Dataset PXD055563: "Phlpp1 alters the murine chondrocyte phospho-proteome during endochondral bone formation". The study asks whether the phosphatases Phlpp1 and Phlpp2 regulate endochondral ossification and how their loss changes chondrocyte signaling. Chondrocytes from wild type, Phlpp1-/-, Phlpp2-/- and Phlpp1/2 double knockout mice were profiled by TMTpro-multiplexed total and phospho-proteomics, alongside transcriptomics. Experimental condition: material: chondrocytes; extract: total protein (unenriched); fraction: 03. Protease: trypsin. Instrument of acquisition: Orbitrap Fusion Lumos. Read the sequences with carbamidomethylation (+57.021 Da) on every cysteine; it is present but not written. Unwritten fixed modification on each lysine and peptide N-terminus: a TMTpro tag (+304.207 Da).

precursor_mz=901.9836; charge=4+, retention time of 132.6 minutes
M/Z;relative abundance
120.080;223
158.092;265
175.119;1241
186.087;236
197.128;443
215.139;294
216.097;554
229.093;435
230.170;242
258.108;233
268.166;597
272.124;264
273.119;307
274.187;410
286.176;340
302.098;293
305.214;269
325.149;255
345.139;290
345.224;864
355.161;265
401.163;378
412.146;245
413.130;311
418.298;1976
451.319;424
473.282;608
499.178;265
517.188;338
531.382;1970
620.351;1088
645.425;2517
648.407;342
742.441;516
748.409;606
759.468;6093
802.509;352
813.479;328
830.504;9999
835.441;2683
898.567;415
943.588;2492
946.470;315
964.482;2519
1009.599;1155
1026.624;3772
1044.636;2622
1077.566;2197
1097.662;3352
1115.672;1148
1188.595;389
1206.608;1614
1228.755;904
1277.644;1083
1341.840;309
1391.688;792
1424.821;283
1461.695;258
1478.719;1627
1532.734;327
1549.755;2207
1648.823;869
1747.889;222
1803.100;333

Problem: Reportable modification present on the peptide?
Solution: No, none.

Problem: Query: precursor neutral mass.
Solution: 3603.905 Da, obtained as 4 × (m/z − 1.00728).

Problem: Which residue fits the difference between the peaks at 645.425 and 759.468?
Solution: Peak-to-peak difference 114.043; matches asparagine (N), residue mass 114.043.

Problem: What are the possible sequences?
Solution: LINNAITALLSQEGDVVASNAELESQFQAVR 99%

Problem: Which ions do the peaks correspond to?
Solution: 830.504: b5, 759.468: b4, 1026.624: b7-H2O, 1097.662: b8-H2O, 835.441: y7, 1044.636: b7, 964.482: y8, 645.425: b3, 943.588: b6, 1549.755: y14, 1077.566: y9, 418.298: b1, 531.382: b2, 1478.719: y13, 1206.608: y10, 175.119: y1, 1115.672: b8, 620.351: y5, 1277.644: y11, 1228.755: b9, 1648.823: y15, 345.224: y3, 1391.688: y12, 473.282: y4, 748.409: y6, 268.166: internal AIT-H2O, 216.097: internal SQ, 742.441: b4-NH3, 197.128: internal IT-H2O, 229.093: internal NN, 274.187: y2, 1188.595: y10-H2O, 401.163: internal EGDV, 802.509: a5, 286.176: internal AIT, 813.479: b5-NH3, 1532.734: y14-NH3, 946.470: y8-H2O, 1341.840: b10, 273.119: internal ASN, 215.139: internal IT, 302.098: internal EGD, 345.139: internal SQE, 305.214: tag ion, 158.092: y1-NH3, 272.124: internal GDV, 1461.695: y13-NH3, 186.087: internal NA, 258.108: internal QE, 120.080: immonium F, 1747.889: y16